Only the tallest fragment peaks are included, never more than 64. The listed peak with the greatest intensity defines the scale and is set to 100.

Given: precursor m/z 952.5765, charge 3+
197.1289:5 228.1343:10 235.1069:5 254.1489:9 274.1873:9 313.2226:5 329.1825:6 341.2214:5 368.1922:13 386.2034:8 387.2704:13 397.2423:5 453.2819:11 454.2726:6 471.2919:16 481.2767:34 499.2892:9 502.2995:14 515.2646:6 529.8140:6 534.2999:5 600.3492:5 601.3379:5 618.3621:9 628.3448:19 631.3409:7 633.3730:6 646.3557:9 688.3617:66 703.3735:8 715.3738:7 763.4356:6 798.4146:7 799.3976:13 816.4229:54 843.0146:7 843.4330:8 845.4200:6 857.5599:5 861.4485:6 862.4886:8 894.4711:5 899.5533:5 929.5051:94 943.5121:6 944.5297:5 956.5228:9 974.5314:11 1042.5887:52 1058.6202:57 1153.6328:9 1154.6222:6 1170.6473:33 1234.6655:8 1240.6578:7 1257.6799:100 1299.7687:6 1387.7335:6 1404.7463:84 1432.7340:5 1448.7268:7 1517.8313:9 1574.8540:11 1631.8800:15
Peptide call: LPLGLLLHPFKDLVQLPVVTSSTIVR, very likely
Mods: none | Elemental formula: C135H227N33O34 | Theoretical neutral mass: 2854.7048 Da | Precursor error: +1.0 ppm | Matched intensity: 13% | Bond coverage: 7 of 25 | Taxon: Mus musculus | Precursor neutral mass: 2854.708 Da | Order not shown by the fragments: L1-H8, P9-V14, P17-V19, T20-T23, V25-R26
Annotation:
197.1289 5 unknown
228.1343 10 unknown
235.1069 5 unknown
254.1489 9 unknown
274.1873 9 y2
313.2226 5 unknown
329.1825 6 unknown
341.2214 5 unknown
368.1922 13 unknown
386.2034 8 unknown
387.2704 13 y3
397.2423 5 unknown
453.2819 11 unknown
454.2726 6 unknown
471.2919 16 y4-NH3
481.2767 34 unknown
499.2892 9 unknown
502.2995 14 unknown
515.2646 6 unknown
529.8140 6 y10++
534.2999 5 unknown
600.3492 5 unknown
601.3379 5 unknown
618.3621 9 unknown
628.3448 19 unknown
631.3409 7 unknown
633.3730 6 unknown
646.3557 9 unknown
688.3617 66 unknown
703.3735 8 unknown
715.3738 7 unknown
763.4356 6 y7
798.4146 7 unknown
799.3976 13 unknown
816.4229 54 unknown
843.0146 7 b15++
843.4330 8 unknown
845.4200 6 unknown
857.5599 5 b8
861.4485 6 unknown
862.4886 8 unknown
894.4711 5 unknown
899.5533 5 b16++
929.5051 94 unknown
943.5121 6 unknown
944.5297 5 unknown
956.5228 9 unknown
974.5314 11 unknown
1042.5887 52 unknown
1058.6202 57 y10
1153.6328 9 unknown
1154.6222 6 unknown
1170.6473 33 unknown
1234.6655 8 unknown
1240.6578 7 unknown
1257.6799 100 unknown
1299.7687 6 y12
1387.7335 6 unknown
1404.7463 84 unknown
1432.7340 5 unknown
1448.7268 7 unknown
1517.8313 9 unknown
1574.8540 11 unknown
1631.8800 15 unknown
Likely also present: GTLGGLFSQILQGEDIVR/2 at m/z 952.02, with 329.1825 [b4], 386.2034 [b5], 499.2892 [b6], 502.2995 [y4], 631.3409 [y5], 646.3557 [b7], 688.3617 [y6], 816.4229 [y7], 861.4485 [b9], 929.5051 [y8], 974.5314 [b10], 1042.5887 [y9], 1170.6473 [y10], 1257.6799 [y11], 1404.7463 [y12], 1517.8313 [y13], 1574.8540 [y14], 1631.8800 [y15]

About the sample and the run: In terms of species, the sample is from Mus musculus. Experimental condition: strain: C57BL/6; material: jejunum enterocytes. Enzyme used for proteolysis: trypsin. Fragmentation by HCD.